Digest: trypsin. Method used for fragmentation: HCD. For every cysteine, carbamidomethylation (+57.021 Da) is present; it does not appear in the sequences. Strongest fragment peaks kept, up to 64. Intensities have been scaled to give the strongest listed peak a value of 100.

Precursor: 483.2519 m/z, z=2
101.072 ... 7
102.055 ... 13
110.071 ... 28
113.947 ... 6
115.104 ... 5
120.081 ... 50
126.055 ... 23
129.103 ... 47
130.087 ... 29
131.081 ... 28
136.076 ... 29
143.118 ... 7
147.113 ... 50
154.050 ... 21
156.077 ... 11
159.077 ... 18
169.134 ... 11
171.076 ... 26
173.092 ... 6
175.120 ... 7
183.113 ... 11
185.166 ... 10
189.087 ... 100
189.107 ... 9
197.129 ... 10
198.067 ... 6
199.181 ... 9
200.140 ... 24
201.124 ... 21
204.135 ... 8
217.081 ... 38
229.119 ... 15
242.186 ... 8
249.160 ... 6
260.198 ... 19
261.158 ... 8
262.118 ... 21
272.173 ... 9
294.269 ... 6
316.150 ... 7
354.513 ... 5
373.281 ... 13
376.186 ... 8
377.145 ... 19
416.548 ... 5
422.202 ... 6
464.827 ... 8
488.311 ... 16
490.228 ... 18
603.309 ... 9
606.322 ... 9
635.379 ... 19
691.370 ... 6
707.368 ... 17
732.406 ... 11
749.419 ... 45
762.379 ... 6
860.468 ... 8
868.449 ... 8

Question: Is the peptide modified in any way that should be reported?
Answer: No reportable modification.

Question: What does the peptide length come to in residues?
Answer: The peptide is 8 residues long.

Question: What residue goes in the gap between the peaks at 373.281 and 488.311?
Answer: A gap of 115.030 fits aspartate (D), residue mass 115.027.

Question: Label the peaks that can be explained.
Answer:
| m/z | ion |
|---|---|
| 147.11 | y1 +K |
| 260.20 | y2 +L |
| 373.28 | y3 +L |
| 488.31 | y4 +D |
| 635.38 | y5 +F |
| 749.42 | y6 +N |
| 217.08 | b2 +SE |
| 129.10 | y1-H2O |
| 130.09 | y1-NH3 |
| 242.19 | y2-H2O |
| 732.41 | y6-NH3 |
| 860.47 | y7-H2O |
| 189.09 | a2 |
| 376.19 | internal-FDL |
| 377.15 | internal-NFD |
| 490.23 | internal-NFDL |
| 102.06 | immonium E |
| 120.08 | immonium F |

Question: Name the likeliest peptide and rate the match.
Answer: SENFDLLK
Certainty: high
Lower-ranked matches: none